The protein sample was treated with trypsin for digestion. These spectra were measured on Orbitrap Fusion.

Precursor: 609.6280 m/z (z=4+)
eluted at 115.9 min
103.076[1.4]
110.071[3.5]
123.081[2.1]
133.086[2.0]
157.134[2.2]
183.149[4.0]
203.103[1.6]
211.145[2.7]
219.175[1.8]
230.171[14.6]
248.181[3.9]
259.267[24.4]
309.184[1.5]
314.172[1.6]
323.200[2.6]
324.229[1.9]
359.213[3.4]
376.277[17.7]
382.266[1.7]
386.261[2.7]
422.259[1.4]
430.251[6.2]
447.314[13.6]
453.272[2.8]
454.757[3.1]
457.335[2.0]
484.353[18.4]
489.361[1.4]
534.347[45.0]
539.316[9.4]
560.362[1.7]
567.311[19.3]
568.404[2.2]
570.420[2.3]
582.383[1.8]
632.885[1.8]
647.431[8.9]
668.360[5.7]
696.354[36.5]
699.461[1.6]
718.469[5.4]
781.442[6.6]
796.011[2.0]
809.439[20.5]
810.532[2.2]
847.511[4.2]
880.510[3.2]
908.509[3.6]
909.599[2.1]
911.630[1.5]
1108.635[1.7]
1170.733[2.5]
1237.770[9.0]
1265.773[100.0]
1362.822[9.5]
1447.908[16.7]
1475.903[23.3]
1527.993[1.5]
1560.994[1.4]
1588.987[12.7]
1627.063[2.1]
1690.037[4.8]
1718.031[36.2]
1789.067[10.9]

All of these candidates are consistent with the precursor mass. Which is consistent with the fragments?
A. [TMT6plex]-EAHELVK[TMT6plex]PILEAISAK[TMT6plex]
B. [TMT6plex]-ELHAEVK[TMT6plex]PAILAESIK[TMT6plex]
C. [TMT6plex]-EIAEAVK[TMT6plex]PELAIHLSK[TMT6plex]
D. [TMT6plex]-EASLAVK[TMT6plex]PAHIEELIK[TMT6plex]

Option A.

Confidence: almost certain
Fragment ions:
ion	m/z
y1	376.277
y2	447.314
y3	534.347
y4	647.431
y5	718.469
y6	847.511
y9	1170.733
y10	1527.993
y11	1627.063
b1	359.213
b2	430.251
b3	567.311
b4	696.354
b5	809.439
b6	908.509
b6^2	454.757
b7	1265.773
b8	1362.822
b9	1475.903
b10	1588.987
b11	1718.031
b12	1789.067
a3	539.316
a4	668.360
a5	781.442
a6	880.510
a7	1237.770
a9	1447.908
a10	1560.994
a11	1690.037
internal PI-CO	183.149
internal PI	211.145
internal LEA	314.172
internal PIL	324.229
internal PILE	453.272
internal VK[TMT6plex]	457.335
internal K[TMT6plex]PI	568.404
internal LVK[TMT6plex]	570.420
internal ELVK[TMT6plex]	699.461
H immonium	110.071
whole tag	230.171